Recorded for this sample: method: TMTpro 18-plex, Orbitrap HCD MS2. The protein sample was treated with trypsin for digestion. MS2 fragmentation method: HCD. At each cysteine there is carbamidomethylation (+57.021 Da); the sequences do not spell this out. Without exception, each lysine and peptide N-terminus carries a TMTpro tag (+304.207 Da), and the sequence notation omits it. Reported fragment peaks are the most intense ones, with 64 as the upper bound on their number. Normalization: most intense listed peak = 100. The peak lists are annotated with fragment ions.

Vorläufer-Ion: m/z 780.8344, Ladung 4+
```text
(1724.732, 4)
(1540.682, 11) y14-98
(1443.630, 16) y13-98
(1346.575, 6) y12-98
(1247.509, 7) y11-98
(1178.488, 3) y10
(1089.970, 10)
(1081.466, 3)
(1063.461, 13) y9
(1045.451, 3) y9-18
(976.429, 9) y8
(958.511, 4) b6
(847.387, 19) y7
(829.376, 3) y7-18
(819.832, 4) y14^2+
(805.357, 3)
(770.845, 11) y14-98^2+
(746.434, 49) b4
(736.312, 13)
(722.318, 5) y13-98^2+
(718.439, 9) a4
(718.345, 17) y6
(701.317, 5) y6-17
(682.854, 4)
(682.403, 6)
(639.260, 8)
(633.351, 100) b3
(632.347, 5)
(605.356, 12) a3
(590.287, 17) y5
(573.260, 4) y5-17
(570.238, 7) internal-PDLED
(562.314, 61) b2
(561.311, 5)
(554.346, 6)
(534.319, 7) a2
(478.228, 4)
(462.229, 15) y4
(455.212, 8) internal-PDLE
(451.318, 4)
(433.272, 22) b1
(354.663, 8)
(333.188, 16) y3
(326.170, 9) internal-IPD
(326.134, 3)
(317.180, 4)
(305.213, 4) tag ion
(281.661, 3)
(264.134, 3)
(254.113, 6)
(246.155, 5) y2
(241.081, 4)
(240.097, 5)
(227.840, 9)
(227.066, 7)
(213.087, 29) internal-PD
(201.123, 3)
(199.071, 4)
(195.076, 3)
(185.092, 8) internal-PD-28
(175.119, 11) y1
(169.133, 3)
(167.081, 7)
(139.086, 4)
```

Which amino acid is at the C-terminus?
Arginine (R)

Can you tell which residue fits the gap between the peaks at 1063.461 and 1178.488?
The separation is 115.027, consistent with aspartate (D) at residue mass 115.027.

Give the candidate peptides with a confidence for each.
{"QEAIPDLEDS[Phospho]PPVS[Phospho]DSEEQQESAR": "secure"}

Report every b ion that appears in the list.
b1, b2, b3, b4 and b6.

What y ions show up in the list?
y1, y2, y3, y4, y5, y6, y7, y8, y9, y10 and y14.